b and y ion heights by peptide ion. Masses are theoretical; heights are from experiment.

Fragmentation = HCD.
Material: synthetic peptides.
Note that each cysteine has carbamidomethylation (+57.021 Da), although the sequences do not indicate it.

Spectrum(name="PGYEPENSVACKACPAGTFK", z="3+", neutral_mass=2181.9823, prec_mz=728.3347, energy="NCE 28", ms2={147.113: (5, "y1"), 155.081: (19, "b2"), 294.181: (5, "y2"), 318.145: (22, "b3"), 395.229: (2, "y3"), 447.187: (41, "b4"), 452.250: (4, "y4"), 490.255: (2, "y9(2+)"), 570.270: (5, "y10(2+)"), 605.789: (6, "y11(2+)"), 620.340: (17, "y6"), 655.323: (4, "y12(2+)"), 673.283: (3, "b6"), 698.839: (2, "y13(2+)"), 702.317: (2, "b13(2+)"), 755.861: (8, "y14(2+)"), 780.371: (11, "y7"), 787.326: (4, "b7"), 820.382: (6, "y15(2+)"), 851.408: (16, "y8"), 868.908: (100, "y16(2+)"), 874.358: (5, "b8"), 933.430: (11, "y17(2+)"), 973.426: (4, "b9"), 979.503: (7, "y9"), 1014.961: (13, "y18(2+)"), 1043.472: (25, "y19(2+)"), 1044.463: (17, "b10"), 1139.534: (6, "y10"), 1210.571: (10, "y11"), 1396.671: (1, "y13")})

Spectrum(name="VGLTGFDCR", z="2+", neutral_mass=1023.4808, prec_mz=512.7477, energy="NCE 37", ms2={157.097: (15, "b2"), 175.119: (10, "y1"), 270.181: (5, "b3"), 299.126: (2, "y4(2+)"), 335.150: (100, "y2"), 371.229: (2, "b4"), 378.161: (2, "y6(2+)"), 428.250: (1, "b5"), 450.177: (10, "y3"), 597.245: (14, "y4"), 654.266: (62, "y5"), 755.314: (73, "y6"), 850.376: (2, "b8"), 868.398: (10, "y7"), 925.420: (41, "y8")})

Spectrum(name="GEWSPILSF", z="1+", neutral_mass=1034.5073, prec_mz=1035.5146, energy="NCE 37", ms2={166.086: (42, "y1"), 187.071: (100, "b2"), 253.118: (98, "y2"), 366.202: (25, "y3"), 373.151: (62, "b3"), 460.183: (69, "b4"), 557.235: (33, "b5"), 576.339: (20, "y5"), 670.320: (17, "b6")})

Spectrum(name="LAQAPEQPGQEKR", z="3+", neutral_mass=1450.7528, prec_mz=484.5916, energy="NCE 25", ms2={152.111: (1, "y2(2+)"), 175.119: (2, "y1"), 185.128: (22, "b2"), 303.214: (4, "y2"), 309.172: (1, "y5(2+)"), 313.187: (16, "b3"), 357.698: (11, "y6(2+)"), 384.224: (8, "b4"), 421.728: (4, "y7(2+)"), 432.257: (1, "y3"), 481.277: (1, "b5"), 486.249: (3, "y8(2+)"), 534.775: (100, "y9(2+)"), 560.315: (1, "y4"), 570.294: (65, "y10(2+)"), 610.320: (1, "b6"), 617.337: (1, "y5"), 634.323: (34, "y11(2+)"), 669.842: (28, "y12(2+)"), 714.389: (21, "y6"), 738.378: (1, "b7"), 842.448: (3, "y7"), 971.490: (1, "y8"), 1068.543: (5, "y9"), 1139.580: (1, "y10"), 1149.553: (1, "b11")})

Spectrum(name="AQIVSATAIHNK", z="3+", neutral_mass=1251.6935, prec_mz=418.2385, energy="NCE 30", ms2={131.081: (11, "y2(2+)"), 147.113: (35, "y1"), 200.103: (94, "b2"), 261.156: (23, "y2"), 313.187: (12, "b3"), 342.195: (13, "y6(2+)"), 377.714: (13, "y7(2+)"), 398.215: (46, "y3"), 421.230: (16, "y8(2+)"), 470.764: (11, "y9(2+)"), 511.299: (29, "y4"), 527.306: (8, "y10(2+)"), 582.336: (31, "y5"), 683.383: (38, "y6"), 754.421: (23, "y7"), 841.453: (100, "y8"), 940.521: (12, "y9")})

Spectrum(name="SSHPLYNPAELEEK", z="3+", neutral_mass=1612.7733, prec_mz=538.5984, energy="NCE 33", ms2={147.113: (62, "y1"), 175.071: (5, "b2"), 205.095: (4, "b4(2+)"), 276.155: (39, "y2"), 312.130: (44, "b3"), 400.190: (17, "b7(2+)"), 405.198: (20, "y3"), 408.211: (100, "y7(2+)"), 448.717: (14, "b8(2+)"), 518.282: (34, "y4"), 522.267: (68, "b5"), 605.299: (7, "b11(2+)"), 647.325: (90, "y5"), 685.330: (61, "b6"), 718.362: (71, "y6"), 720.362: (8, "y12(2+)"), 799.373: (92, "b7"), 815.415: (81, "y7")})

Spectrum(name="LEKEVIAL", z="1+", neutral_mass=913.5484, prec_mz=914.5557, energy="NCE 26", ms2={243.134: (3, "b2"), 371.229: (10, "b3"), 415.292: (1, "y4"), 500.271: (34, "b4"), 544.334: (2, "y5"), 599.340: (79, "b5"), 672.429: (12, "y6"), 712.424: (100, "b6"), 783.461: (70, "b7"), 801.472: (3, "y7")})

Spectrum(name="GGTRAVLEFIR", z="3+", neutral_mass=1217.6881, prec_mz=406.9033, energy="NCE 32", ms2={115.050: (2, "b2"), 175.119: (49, "y1"), 186.603: (1, "b4(2+)"), 216.098: (1, "b3"), 218.139: (4, "y3(2+)"), 222.122: (1, "b5(2+)"), 271.656: (2, "b6(2+)"), 288.203: (26, "y2"), 328.198: (1, "b7(2+)"), 339.203: (1, "y5(2+)"), 372.199: (20, "b4"), 435.271: (90, "y3"), 443.236: (30, "b5"), 502.306: (2, "y8(2+)"), 542.305: (84, "b6"), 552.830: (11, "y9(2+)"), 564.314: (100, "y4"), 581.341: (3, "y10(2+)"), 655.389: (25, "b7"), 677.398: (37, "y5"), 776.466: (1, "y6"), 784.431: (8, "b8"), 847.504: (1, "y7")})

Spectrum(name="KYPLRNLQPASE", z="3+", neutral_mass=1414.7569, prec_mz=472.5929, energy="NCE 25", ms2={148.060: (47, "y1"), 235.092: (69, "y2"), 292.166: (9, "b2"), 306.130: (2, "y3"), 386.727: (1, "b6(2+)"), 403.182: (21, "y4"), 443.269: (5, "b7(2+)"), 507.298: (100, "b8(2+)"), 555.825: (13, "b9(2+)"), 562.807: (1, "y10(2+)"), 591.343: (91, "b10(2+)"), 634.859: (39, "b11(2+)"), 1013.589: (8, "b8")})

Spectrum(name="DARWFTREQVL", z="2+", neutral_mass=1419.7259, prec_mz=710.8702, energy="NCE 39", ms2={132.102: (15, "y1"), 187.071: (23, "b2"), 231.170: (9, "y2"), 343.172: (26, "b3"), 389.188: (3, "b6(2+)"), 467.238: (9, "b7(2+)"), 529.252: (7, "b4"), 531.759: (11, "b8(2+)"), 595.789: (8, "b9(2+)"), 617.838: (5, "y9(2+)"), 644.373: (8, "y5"), 645.323: (5, "b10(2+)"), 653.357: (100, "y10(2+)"), 676.320: (18, "b5"), 745.420: (17, "y6"), 777.368: (12, "b6"), 892.489: (31, "y7"), 1062.512: (4, "b8"), 1078.568: (41, "y8")})

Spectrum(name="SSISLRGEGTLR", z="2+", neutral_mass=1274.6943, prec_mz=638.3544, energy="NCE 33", ms2={175.071: (16, "b2"), 175.119: (100, "y1"), 288.155: (11, "b3"), 288.203: (7, "y2"), 375.187: (13, "b4"), 446.272: (45, "y4"), 451.264: (22, "y8(2+)"), 494.780: (5, "y9(2+)"), 551.322: (8, "y10(2+)"), 575.315: (7, "y5"), 632.336: (63, "y6"), 644.373: (16, "b6"), 701.394: (3, "b7"), 830.437: (36, "b8"), 887.458: (8, "b9"), 988.506: (29, "b10"), 1101.590: (36, "b11")})

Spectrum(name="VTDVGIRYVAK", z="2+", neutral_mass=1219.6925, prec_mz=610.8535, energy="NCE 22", ms2={147.113: (49, "y1"), 201.123: (32, "b2"), 218.150: (52, "y2"), 316.150: (30, "b3"), 317.218: (5, "y3"), 415.219: (10, "b4"), 452.748: (6, "b8(2+)"), 453.282: (100, "y8(2+)"), 472.240: (3, "b5"), 480.282: (6, "y4"), 502.282: (8, "b9(2+)"), 510.795: (36, "y9(2+)"), 537.801: (6, "b10(2+)"), 561.319: (54, "y10(2+)"), 585.324: (5, "b6"), 636.383: (16, "y5"), 741.425: (5, "b7"), 749.467: (8, "y6"), 806.488: (48, "y7"), 904.489: (10, "b8"), 905.557: (13, "y8"), 1003.557: (44, "b9"), 1020.584: (31, "y9"), 1074.594: (41, "b10"), 1121.631: (7, "y10")})